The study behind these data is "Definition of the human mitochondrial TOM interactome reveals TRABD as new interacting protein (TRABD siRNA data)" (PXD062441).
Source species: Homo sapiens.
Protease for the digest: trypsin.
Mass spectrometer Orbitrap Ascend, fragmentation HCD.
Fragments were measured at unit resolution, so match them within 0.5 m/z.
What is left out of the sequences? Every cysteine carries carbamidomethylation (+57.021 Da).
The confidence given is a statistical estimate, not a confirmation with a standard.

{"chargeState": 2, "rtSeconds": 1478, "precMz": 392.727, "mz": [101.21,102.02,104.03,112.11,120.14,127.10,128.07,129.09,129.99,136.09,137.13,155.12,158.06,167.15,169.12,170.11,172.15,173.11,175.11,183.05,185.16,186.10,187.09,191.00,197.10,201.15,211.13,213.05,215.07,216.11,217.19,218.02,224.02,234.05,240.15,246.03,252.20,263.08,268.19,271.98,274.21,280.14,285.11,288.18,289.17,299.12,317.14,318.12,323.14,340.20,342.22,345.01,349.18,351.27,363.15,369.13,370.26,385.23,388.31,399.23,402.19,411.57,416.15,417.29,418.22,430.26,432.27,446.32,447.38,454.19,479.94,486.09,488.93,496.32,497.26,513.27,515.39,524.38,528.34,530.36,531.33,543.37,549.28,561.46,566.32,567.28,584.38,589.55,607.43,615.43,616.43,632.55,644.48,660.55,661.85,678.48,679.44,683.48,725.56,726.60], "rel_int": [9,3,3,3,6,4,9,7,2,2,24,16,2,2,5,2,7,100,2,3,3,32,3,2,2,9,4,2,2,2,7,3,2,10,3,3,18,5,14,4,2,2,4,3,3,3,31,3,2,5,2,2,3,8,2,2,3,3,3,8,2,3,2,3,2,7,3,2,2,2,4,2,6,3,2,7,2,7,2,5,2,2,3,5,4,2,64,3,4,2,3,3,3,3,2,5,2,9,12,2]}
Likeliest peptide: TVANMIK(+8), probability 99%
Matched intensity: 40%
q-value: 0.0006
Source protein: S-phase kinase-associated protein 1 (SKP1, P63208)
Protein positions: 122-128
Species: Homo sapiens
Measured neutral mass: 783.439 Da
Stretches of unproven order: none
Ion assignments: 104.03 -> Imm-M, 137.13 -> y1-H2O+, 155.12 -> y1+, 173.11 -> a2+, 201.15 -> b2+, 268.19 -> y2+, 369.13 -> b4-NH3+, 399.23 -> y3+, 513.27 -> y4+, 584.38 -> y5+, 683.48 -> y6+